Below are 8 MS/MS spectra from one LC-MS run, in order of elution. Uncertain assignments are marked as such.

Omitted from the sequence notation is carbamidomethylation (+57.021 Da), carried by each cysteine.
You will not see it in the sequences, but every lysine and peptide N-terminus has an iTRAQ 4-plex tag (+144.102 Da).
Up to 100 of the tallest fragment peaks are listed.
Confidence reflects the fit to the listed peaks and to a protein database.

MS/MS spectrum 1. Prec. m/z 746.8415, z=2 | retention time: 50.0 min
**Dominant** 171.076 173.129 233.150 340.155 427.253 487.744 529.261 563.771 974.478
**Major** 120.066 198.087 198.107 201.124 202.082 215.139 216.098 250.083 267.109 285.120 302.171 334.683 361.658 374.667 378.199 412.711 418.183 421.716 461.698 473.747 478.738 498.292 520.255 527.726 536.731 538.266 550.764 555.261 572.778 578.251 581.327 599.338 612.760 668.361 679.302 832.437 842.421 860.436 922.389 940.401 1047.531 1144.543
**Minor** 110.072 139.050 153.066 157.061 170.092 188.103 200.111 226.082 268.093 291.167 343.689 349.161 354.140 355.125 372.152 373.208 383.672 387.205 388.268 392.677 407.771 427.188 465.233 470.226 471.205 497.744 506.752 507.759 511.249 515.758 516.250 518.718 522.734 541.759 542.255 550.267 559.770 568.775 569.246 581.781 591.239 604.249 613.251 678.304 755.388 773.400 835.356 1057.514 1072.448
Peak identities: 835.356 is y5; 418.183 is y5++; 387.205 is b2; 755.388 is b5; 378.199 is b5++; 922.389 is b6; 461.698 is b6++; 568.775 is y8-H3PO4++; 412.711 is b6-H3PO4++
Peptide: NQDRPS(ph)LS(ph)K (85%)
Calculated monoisotopic mass: 1491.6728 Da; Precursor error: -2.9 ppm; Protein: Ceramide synthase 4 (Cers4, Q9D6J1); Protein positions: 123-131; Organism: Mus musculus; Order not fixed by the main ion series: N1-Q2, D3-R4, L7-K9

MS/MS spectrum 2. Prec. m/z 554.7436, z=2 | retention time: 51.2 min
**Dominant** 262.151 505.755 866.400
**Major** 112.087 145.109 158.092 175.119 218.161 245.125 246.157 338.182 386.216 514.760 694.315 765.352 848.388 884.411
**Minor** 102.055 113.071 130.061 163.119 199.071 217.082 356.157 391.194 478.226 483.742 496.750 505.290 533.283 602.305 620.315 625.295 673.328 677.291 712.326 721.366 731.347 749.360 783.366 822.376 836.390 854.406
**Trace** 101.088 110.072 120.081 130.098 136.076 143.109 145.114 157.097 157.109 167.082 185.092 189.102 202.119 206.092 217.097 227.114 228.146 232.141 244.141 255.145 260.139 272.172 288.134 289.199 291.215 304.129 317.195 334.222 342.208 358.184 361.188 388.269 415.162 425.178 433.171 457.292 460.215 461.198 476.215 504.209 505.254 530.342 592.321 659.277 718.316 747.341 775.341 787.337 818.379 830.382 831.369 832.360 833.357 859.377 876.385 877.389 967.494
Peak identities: 175.119 is y1; 262.151 is y2; 391.194 is y3; 478.226 is y4; 625.295 is y5; 246.157 is b1; 317.195 is b2; 157.109 is y1-H2O; 158.092 is y1-NH3; 244.141 is y2-H2O; 245.125 is y2-NH3; 460.215 is y4-H2O; 461.198 is y4-NH3; 694.315 is y6-H3PO4; 765.352 is y7-H3PO4; 386.216 is b3-H3PO4; 533.283 is b4-H3PO4; 620.315 is b5-H3PO4; 749.360 is b6-H3PO4; 836.390 is b7-H3PO4; 218.161 is a1; 289.199 is a2; 505.755 is parent-H3PO4++; 199.071 is int. SE-H2O; 217.082 is int. SE; 102.055 is Imm-E; 112.087 is Imm-R-NH3; 120.081 is Imm-F; 145.109 is tag ion
Peptide: TAS(ph)FSESR (99%)
Calculated monoisotopic mass: 1107.4720 Da; Precursor error: +0.6 ppm; Protein: ATP-citrate synthase (Acly, Q91V92); Protein positions: 453-460; Organism: Mus musculus; Order not fixed by the main ion series: none

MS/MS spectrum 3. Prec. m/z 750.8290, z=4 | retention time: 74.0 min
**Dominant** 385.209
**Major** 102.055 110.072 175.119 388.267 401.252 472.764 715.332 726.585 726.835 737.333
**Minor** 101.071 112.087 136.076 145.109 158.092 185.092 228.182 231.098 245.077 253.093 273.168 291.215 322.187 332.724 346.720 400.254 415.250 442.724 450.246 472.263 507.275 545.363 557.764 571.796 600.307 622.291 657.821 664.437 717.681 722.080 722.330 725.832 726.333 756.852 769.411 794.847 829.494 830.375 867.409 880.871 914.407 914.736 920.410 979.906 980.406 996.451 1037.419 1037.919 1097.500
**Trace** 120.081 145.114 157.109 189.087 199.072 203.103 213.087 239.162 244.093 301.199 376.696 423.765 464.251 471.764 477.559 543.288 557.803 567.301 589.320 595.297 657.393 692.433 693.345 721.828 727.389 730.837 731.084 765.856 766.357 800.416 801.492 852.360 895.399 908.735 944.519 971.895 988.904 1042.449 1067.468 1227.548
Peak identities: 175.119 is y1; 322.187 is y2; 450.246 is y3; 769.411 is y5; 385.209 is y5++; 442.724 is y6++; 557.764 is y8++; 622.291 is y9++; 737.333 is y11++; 794.847 is y12++; 852.360 is y13++; 880.871 is y14++; 273.168 is b1; 545.363 is b2; 692.433 is b3; 346.720 is b3++; 829.494 is b4; 415.250 is b4++; 944.519 is b5; 472.764 is b5++; 157.109 is y1-H2O; 158.092 is y1-NH3; 589.320 is y4-NH3; 376.696 is y5-NH3++; 867.409 is y6-NH3; 996.451 is y7-NH3; 1097.500 is y8-NH3; 979.906 is y16-H3PO4++; 1037.419 is y17-H3PO4++; 464.251 is b5-NH3++; 507.275 is b6-H3PO4++; 571.796 is b7-H3PO4++; 600.307 is b8-H3PO4++; 657.821 is b9-H3PO4++; 715.332 is b10-H3PO4++; 765.856 is b11-H3PO4++; 830.375 is b12-H3PO4++; 664.437 is a3; 801.492 is a4; 726.333 is parent-H3PO4++++; 203.103 is int. TE-CO; 213.087 is int. TE-H2O; 231.098 is int. TE; 245.077 is int. ED; 253.093 is int. HD; 595.297 is int. YRQF; 101.071 is Imm-Q; 102.055 is Imm-E; 110.072 is Imm-H; 112.087 is Imm-R-NH3; 120.081 is Imm-F; 136.076 is Imm-Y; 145.109 is tag ion; 726.585 is parent-H3PO4++++ iso1; 726.835 is parent-H3PO4++++ iso2; 766.357 is b11-H3PO4++ iso1; 980.406 is y16-H3PO4++ iso1; 1037.919 is y17-H3PO4++ iso1
Peptide: QKFHDS(ph)EGDDTEETEDYRQFR (99%)
Calculated monoisotopic mass: 2999.2814 Da; Precursor error: +1.8 ppm; Protein: Bcl-2-associated transcription factor 1 (Bclaf1, Q8K019); Protein positions: 390-410; Organism: Mus musculus; Order not fixed by the main ion series: S6-E7, T11-E12, T14-E15, Y17-R18

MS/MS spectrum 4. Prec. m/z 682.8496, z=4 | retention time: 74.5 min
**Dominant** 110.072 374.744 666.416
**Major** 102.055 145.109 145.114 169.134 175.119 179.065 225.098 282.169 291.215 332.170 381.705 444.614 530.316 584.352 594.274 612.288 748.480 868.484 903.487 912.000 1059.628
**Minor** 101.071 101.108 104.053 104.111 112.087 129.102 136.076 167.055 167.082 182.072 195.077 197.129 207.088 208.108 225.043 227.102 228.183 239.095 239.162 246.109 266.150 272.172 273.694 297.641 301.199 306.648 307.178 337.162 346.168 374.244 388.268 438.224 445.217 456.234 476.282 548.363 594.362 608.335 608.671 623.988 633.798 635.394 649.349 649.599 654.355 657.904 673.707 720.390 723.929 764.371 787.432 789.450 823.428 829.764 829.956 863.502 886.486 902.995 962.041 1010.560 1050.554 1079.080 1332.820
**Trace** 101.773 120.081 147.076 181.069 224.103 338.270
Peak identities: 291.215 is y1; 548.363 is y3; 635.394 is y4; 748.480 is y5; 374.744 is y5++; 863.502 is y6; 1059.628 is y8; 530.316 is y8++; 666.416 is y9++; 444.614 is y9+++; 723.929 is y10++; 789.450 is y11++; 868.484 is y13++; 912.000 is y14++; 608.335 is y14+++; 673.707 is y16+++; 282.169 is b1; 456.234 is b3; 657.904 is y9-NH3++; 902.995 is y14-H2O++; 903.487 is y14-NH3++; 438.224 is b3-H2O; 612.288 is b5-H3PO4; 306.648 is b5-H3PO4++; 169.134 is int. PV-CO; 197.129 is int. PV; 246.109 is int. SGT; 584.352 is int. DKPV; 104.053 is Imm-M; 110.072 is Imm-H; 112.087 is Imm-R-NH3; 145.109 is tag ion
Peptide: HSSSS(ph)PVSGTMDKPVDLSTRK (75%); or HSSS(ph)SPVSGTMDKPVDLSTRK (20%)
Protein: E3 SUMO-protein ligase RanBP2 (Ranbp2, Q9ERU9); Protein positions: 2637-2657; Organism: Mus musculus

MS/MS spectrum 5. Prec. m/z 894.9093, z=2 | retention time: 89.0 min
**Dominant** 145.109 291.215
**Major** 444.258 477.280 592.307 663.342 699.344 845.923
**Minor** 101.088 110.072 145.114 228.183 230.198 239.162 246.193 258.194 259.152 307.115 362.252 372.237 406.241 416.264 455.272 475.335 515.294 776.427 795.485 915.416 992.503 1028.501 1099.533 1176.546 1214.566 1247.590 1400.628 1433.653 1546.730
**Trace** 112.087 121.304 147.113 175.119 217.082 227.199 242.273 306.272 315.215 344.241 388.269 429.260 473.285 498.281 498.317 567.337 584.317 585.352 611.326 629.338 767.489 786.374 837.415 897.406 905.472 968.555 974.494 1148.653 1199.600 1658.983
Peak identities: 291.215 is y1; 406.241 is y2; 477.280 is y3; 592.307 is y4; 663.342 is y5; 776.427 is y6; 905.472 is y7; 992.503 is y8; 258.194 is b1; 315.215 is b2; 444.258 is b3; 515.294 is b4; 974.494 is y8-H2O; 1176.546 is y10-H3PO4; 1247.590 is y11-H3PO4; 1433.653 is y13-H3PO4; 584.317 is b5-H3PO4; 699.344 is b6-H3PO4; 786.374 is b7-H3PO4; 915.416 is b8-H3PO4; 1028.501 is b9-H3PO4; 1099.533 is b10-H3PO4; 1214.566 is b11-H3PO4; 1400.628 is b13-H3PO4; 230.198 is a1; 416.264 is a3; 845.923 is parent-H3PO4++; 217.082 is int. SE; 145.109 is tag ion
Peptide: LGEAS(ph)DSELADADK (98%)
Calculated monoisotopic mass: 1787.8070 Da; Precursor error: -1.6 ppm; Protein: Centrosomal protein of 170 kDa (Cep170, Q6A065); Protein positions: 1098-1111; Organism: Mus musculus; Order not fixed by the main ion series: S5-D6

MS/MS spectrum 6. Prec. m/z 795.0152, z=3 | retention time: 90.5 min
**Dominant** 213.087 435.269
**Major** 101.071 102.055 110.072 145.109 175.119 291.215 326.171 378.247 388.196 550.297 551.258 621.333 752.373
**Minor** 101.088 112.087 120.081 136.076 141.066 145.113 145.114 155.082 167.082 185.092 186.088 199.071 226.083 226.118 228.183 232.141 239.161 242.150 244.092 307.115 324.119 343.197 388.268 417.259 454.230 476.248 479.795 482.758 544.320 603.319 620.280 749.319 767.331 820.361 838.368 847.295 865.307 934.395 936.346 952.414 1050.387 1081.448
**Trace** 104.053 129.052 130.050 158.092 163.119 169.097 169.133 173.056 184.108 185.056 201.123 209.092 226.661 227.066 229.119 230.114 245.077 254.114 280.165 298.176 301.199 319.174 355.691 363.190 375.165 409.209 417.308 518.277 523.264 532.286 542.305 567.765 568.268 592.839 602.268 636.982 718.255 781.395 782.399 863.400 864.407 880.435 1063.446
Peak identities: 291.215 is y1; 378.247 is y2; 435.269 is y3; 232.141 is b1; 319.174 is b2; 865.307 is b6; 936.346 is b7; 1050.387 is b8; 417.259 is y3-H2O; 532.286 is y4-NH3; 603.319 is y5-NH3; 388.196 is b3-H3PO4; 551.258 is b4-H3PO4; 718.255 is b5-H2O; 767.331 is b6-H3PO4; 847.295 is b6-H2O; 838.368 is b7-H3PO4; 952.414 is b8-H3PO4; 1081.448 is b9-H3PO4; 326.171 is int. PDL; 454.230 is int. PDLQ; 101.071 is Imm-Q; 102.055 is Imm-E; 104.053 is Imm-M; 136.076 is Imm-Y; 145.109 is tag ion
Peptide: SSS(ph)YSEANEPDLQMANGSK (90%); or SS(ph)SYSEANEPDLQMANGSK (5%)
Calculated monoisotopic mass: 2382.0290 Da; Precursor error: -2.2 ppm; Protein: Disabled homolog 2-interacting protein (Dab2ip, Q3UHC7); Protein positions: 726-744; Organism: Mus musculus; Order not fixed by the main ion series: S3-E6, E9-N16

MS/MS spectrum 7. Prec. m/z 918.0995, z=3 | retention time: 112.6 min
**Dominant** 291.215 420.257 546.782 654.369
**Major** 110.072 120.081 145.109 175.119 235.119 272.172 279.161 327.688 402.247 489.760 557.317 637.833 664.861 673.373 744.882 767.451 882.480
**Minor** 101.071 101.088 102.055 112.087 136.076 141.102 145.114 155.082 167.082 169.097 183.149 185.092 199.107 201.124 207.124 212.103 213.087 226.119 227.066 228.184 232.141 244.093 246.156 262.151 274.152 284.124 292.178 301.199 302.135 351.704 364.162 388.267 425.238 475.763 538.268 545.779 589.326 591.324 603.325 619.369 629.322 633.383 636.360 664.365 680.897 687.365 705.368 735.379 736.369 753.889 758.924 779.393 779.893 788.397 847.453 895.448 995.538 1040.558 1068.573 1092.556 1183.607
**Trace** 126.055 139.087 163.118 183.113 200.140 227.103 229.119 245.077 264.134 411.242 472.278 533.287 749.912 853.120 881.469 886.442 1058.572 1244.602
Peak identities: 291.215 is y1; 420.257 is y2; 557.317 is y3; 279.161 is y3++; 654.369 is y4; 327.688 is y4++; 767.451 is y5; 882.480 is y6; 1068.573 is y8; 1183.607 is y9; 274.152 is b1; 633.383 is b3; 402.247 is y2-H2O; 636.360 is y4-H2O; 351.704 is b4-H3PO4++; 425.238 is b5-H3PO4++; 489.760 is b6-H3PO4++; 1092.556 is b7-H3PO4; 546.782 is b7-H3PO4++; 603.325 is b8-H3PO4++; 246.156 is a1; 201.124 is int. DL-CO; 207.124 is int. PH-CO; 229.119 is int. DL; 235.119 is int. PH; 244.093 is int. EN; 284.124 is int. VDS-H2O; 302.135 is int. VDS; 364.162 is int. PHE; 102.055 is Imm-E; 110.072 is Imm-H; 120.081 is Imm-F; 145.109 is tag ion
Peptide: ESKS(ph)FENIS(ph)VDSVDLPHEK (80%); or ES(ph)KSFENIS(ph)VDSVDLPHEK (15%)
Protein: Rho GTPase-activating protein 29 (Arhgap29, Q8CGF1); Protein positions: 168-186; Organism: Mus musculus

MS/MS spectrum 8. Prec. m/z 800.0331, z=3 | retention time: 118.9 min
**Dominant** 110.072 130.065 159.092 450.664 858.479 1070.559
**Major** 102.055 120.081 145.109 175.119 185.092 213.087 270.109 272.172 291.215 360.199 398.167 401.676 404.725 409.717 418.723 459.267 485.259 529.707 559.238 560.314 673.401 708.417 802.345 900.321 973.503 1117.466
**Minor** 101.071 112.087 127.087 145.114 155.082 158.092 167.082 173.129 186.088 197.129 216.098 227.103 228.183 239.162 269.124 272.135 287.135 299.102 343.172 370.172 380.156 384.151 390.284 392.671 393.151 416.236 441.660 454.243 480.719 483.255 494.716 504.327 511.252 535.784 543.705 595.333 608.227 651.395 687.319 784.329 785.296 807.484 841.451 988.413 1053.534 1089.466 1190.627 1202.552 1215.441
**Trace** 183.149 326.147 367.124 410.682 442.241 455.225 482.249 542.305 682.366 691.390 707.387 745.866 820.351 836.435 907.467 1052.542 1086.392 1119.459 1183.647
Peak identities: 175.119 is y1; 360.199 is y3; 459.267 is y4; 560.314 is y5; 673.401 is y6; 858.479 is y8; 973.503 is y9; 1070.559 is y10; 535.784 is y10++; 1183.647 is y11; 416.236 is b2; 785.296 is b5; 393.151 is b5++; 900.321 is b6; 450.664 is b6++; 1086.392 is b7; 543.705 is b7++; 1215.441 is b8; 608.227 is b8++; 158.092 is y1-NH3; 343.172 is y3-NH3; 442.241 is y4-NH3; 542.305 is y5-H2O; 841.451 is y8-NH3; 1052.542 is y10-H2O; 1053.534 is y10-NH3; 485.259 is b3-H3PO4; 687.319 is b5-H3PO4; 802.345 is b6-H3PO4; 401.676 is b6-H3PO4++; 441.660 is b6-H2O++; 494.716 is b7-H3PO4++; 1117.466 is b8-H3PO4; 559.238 is b8-H3PO4++; 185.092 is int. PD-CO; 186.088 is int. GQ; 213.087 is int. PD; 270.109 is int. PDG; 398.167 is int. PDGQ; 511.252 is int. PDGQI; 101.071 is Imm-Q; 102.055 is Imm-E; 112.087 is Imm-R-NH3; 159.092 is Imm-W; 145.109 is tag ion
Peptide: RDS(ph)SDDWEIPDGQITVGQR (75%); or RDSS(ph)DDWEIPDGQITVGQR (25%)
Protein: Serine/threonine-protein kinase B-raf (Braf, P28028); Protein positions: 429-447; Organism: Mus musculus

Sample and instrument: Sample species: Mus musculus. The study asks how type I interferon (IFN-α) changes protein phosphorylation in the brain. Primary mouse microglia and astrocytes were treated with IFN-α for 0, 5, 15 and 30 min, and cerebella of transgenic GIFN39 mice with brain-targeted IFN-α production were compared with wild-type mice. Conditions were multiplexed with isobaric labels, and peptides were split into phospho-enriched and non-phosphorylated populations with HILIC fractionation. Sample details: material: primary astrocytes; extract: singly phosphorylated peptides; fraction: 2. enzyme=trypsin. Mass spectrometer: Q Exactive.